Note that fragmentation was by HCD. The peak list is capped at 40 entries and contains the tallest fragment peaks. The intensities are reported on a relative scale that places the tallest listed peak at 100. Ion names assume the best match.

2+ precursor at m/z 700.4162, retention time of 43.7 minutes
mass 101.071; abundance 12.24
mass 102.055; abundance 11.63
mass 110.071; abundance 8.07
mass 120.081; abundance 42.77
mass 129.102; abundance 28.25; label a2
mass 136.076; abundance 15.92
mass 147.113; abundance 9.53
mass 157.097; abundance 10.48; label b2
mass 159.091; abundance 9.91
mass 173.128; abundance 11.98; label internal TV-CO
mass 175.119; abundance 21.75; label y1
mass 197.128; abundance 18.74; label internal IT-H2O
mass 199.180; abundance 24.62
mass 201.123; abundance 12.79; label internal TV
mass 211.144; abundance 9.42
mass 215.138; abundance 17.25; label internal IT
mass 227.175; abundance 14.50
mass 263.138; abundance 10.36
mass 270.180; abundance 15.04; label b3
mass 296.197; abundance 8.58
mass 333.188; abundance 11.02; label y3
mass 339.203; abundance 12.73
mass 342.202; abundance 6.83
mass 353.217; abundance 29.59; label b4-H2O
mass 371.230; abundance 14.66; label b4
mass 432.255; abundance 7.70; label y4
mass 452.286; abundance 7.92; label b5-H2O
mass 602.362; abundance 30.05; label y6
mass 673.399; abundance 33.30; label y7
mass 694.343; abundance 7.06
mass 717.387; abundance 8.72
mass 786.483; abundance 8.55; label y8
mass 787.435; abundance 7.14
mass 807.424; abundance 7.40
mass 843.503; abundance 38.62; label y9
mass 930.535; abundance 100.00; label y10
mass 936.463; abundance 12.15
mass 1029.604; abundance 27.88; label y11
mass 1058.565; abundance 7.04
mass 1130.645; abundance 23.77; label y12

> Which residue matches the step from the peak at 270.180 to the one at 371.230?
Gap of 101.050 observed, consistent with residue mass 101.048 for threonine (T).

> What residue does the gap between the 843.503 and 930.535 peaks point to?
The gap equals 87.032 and corresponds to serine (S), which has a residue mass of 87.032.

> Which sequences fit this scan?
GVITVSGLAGLVSAR 99%

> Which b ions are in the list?
b2, b3 and b4.